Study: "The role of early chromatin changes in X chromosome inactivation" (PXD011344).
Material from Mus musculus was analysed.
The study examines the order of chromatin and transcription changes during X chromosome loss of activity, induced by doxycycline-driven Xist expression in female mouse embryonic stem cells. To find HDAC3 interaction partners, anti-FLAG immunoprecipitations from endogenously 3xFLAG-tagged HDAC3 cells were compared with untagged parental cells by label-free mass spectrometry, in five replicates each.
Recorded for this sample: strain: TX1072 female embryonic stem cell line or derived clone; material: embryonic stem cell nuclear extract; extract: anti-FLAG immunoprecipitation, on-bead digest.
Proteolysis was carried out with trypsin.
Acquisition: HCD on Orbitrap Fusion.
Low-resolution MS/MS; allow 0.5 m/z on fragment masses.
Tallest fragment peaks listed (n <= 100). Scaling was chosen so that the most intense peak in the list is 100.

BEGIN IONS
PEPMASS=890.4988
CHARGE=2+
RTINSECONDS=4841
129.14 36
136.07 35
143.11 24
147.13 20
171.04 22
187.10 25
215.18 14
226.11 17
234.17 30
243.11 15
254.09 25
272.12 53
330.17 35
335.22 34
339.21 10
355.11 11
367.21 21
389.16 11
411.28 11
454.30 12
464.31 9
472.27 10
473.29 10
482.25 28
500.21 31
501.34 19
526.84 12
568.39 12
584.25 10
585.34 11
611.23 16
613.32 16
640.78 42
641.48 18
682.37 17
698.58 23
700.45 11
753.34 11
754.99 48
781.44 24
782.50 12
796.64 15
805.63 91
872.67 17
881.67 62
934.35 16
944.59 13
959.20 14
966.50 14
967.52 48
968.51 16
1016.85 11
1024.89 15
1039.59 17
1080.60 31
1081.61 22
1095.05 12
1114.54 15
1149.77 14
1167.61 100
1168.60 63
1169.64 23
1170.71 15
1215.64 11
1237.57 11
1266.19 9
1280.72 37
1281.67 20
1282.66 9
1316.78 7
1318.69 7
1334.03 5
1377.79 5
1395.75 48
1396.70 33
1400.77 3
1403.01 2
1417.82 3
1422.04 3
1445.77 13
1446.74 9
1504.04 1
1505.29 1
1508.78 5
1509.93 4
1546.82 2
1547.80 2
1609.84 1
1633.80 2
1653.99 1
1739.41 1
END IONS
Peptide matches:
  AAEALALKLSRPSCPPR: 0.85
  something else: 0.15
Mods: none
Elemental formula: C77H134N24O22S
Mass error: +0.3 ppm
Cleavages seen: 2 of 16
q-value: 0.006
Protein match: DBF4-type zinc finger-containing protein 2 homolog (Zdbf2, Q5SS00)
Location: 2227-2243
Protein's organism: Mus musculus
Neutral mass: 1778.983 Da
Matched peaks: [(143.11, "b2"), (254.09, "b3-H2O or y2-H2O"), (272.12, "y2 or b3"), (454.30, "y4-H2O"), (472.27, "y4"), (754.99, "y14 2+ or b15 2+")]